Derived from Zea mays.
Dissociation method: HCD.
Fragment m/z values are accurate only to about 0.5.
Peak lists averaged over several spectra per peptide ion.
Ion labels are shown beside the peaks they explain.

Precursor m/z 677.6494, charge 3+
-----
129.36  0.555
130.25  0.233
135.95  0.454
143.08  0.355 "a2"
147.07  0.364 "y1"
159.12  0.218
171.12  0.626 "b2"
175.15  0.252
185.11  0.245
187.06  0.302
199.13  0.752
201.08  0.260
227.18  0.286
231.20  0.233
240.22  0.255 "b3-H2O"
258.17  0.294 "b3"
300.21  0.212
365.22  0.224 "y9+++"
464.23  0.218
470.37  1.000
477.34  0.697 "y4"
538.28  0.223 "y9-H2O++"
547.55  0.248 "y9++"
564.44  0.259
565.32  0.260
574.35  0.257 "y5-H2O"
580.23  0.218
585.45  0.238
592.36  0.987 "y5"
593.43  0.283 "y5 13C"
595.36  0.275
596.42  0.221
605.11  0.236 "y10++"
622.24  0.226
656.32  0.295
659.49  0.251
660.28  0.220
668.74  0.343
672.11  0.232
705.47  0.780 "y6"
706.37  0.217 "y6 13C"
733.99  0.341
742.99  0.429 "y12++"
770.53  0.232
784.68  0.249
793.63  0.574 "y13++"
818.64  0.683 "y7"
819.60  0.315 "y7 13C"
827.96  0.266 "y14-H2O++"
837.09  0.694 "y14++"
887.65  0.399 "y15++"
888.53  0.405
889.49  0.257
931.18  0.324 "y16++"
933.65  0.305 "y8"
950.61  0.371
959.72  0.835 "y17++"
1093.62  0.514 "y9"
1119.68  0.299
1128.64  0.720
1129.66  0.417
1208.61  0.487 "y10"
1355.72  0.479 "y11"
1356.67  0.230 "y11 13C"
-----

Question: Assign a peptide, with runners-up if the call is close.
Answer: LGSTSTEFDC(cam)DLLDSSRK (prob. 0.99)

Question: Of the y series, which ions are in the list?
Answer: y1, y4, y5, y6, y7, y8, y9, y10, y11, y12, y13, y14, y15, y16 and y17.

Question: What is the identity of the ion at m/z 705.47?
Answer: You are looking at y6 at m/z 705.47, which corresponds to the last 6 residues (LDSSRK), charge 1+.

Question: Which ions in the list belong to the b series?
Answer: b2 and b3.